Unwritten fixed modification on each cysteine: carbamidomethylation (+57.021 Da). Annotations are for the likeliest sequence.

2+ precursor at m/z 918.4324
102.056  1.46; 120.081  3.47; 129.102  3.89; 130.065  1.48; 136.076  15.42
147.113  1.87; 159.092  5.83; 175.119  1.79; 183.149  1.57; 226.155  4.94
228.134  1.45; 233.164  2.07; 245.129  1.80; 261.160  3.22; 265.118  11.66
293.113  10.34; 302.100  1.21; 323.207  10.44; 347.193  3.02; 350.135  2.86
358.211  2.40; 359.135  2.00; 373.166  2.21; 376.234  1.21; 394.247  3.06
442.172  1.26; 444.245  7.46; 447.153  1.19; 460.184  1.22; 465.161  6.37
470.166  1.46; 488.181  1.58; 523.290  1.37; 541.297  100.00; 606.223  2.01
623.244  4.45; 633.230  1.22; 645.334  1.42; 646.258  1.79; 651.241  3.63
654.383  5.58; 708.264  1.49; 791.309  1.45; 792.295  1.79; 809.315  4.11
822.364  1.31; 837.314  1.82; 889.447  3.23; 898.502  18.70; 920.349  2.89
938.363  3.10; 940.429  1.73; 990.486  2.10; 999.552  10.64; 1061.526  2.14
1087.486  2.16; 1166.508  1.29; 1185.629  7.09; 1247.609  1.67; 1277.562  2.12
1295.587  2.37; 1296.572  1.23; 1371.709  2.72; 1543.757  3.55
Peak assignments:
immonium E	102.056
immonium F	120.081
immonium Y	136.076
immonium W	159.092
int. PK	226.155
int. FL-CO	233.164
int. PF	245.129
int. FL	261.160
a2	265.118
b2	293.113
int. EGD	302.100
int. PPK	323.207
y3	347.193
b3	350.135
int. PFL	358.211
int. GDW	359.135
int. WW	373.166
int. PPKA	394.247
y4	444.245
b4-H2O	447.153
b4	465.161
int. EGDW	488.181
y5-H2O	523.290
y5	541.297
a5	623.244
b5-H2O	633.230
b5	651.241
y6	654.383
b6	837.314
y8	898.502
b7-H2O	920.349
b7	938.363
y9	999.552
y10	1185.629
b10-H2O	1277.562
y11	1371.709
y13	1543.757
Peptide: YEGDWWTPFLPPKAE (confidence 99%)
Molecular formula: C90H118N18O24
Calculated monoisotopic mass: 1834.8566 Da
Error: -3.5 ppm
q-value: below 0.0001

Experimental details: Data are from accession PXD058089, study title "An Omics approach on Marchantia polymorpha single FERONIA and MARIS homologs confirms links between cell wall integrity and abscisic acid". The analysed material came from Marchantia polymorpha. Conditions of this sample: run type: fraction series; material: thallus with rhizoids; pooled conditions: Tak-1, Tak-2, Mpfer-1, Mpmri-1; extract: strong cation exchange fractionation; fraction: SCX fraction 8. Digestion: trypsin. The measurements used Q Exactive Plus as the mass spectrometer and HCD for fragmentation.